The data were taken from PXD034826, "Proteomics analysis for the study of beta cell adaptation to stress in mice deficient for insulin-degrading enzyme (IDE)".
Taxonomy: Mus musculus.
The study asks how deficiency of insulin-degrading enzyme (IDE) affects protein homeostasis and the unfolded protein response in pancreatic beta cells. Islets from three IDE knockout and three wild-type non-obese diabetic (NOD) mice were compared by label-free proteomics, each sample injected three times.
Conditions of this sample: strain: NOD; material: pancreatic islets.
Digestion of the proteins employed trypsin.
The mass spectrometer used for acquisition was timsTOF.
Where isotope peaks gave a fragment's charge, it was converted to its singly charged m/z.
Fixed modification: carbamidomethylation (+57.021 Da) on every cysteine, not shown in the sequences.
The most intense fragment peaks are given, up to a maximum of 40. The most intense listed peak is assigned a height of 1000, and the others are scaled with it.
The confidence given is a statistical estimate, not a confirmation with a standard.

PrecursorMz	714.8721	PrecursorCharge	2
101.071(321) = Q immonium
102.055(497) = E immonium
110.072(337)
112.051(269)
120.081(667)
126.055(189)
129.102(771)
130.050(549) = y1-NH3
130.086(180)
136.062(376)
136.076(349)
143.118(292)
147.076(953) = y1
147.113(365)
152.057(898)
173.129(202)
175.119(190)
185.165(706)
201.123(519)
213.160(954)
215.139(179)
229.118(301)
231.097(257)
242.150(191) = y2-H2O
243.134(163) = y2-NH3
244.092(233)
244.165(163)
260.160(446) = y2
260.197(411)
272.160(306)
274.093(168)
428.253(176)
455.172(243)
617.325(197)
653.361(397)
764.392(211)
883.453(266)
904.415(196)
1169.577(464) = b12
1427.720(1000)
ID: KGAAIEALNDGELQ (0.60)